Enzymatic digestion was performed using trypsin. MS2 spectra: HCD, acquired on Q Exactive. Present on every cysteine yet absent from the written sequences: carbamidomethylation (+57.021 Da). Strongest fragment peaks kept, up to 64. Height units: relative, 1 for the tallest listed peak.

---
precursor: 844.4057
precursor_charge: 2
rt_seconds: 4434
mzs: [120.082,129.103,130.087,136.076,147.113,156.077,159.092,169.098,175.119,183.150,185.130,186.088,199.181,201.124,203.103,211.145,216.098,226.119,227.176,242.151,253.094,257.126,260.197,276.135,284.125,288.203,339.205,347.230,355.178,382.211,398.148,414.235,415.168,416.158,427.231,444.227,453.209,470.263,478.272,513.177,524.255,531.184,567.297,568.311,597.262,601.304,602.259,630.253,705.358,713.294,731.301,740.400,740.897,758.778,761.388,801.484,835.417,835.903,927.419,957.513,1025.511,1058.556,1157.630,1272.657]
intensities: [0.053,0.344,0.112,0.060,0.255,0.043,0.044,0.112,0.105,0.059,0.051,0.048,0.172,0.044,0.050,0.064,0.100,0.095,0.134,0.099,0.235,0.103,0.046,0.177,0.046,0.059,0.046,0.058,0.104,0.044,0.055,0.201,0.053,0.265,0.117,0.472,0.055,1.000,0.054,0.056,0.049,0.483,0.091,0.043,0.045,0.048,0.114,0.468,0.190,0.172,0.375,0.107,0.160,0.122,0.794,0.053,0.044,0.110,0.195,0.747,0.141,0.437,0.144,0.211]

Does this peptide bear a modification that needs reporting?
No, none.

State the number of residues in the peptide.
Residue count: 15.

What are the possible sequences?
1. YDHDVTPVPGEMSLK (99%)

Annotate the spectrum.
147.11 (y1); 260.20 (y2); 347.23 (y3); 478.27 (y4); 761.39 (y7); 957.51 (y9); 1058.56 (y10); 1157.63 (y11); 1272.66 (y12); 705.36 (y13++); 416.16 (b3); 531.18 (b4); 630.25 (b5); 731.30 (b6); 927.42 (b8); 129.10 (y1-H2O); 130.09 (y1-NH3); 398.15 (b3-H2O); 513.18 (b4-H2O); 713.29 (b6-H2O); 602.26 (a5); 201.12 (int. VT); 253.09 (int. DH); 284.13 (int. PGE); 415.17 (int. PGEM); 453.21 (int. HDVT); 136.08 (Y immonium)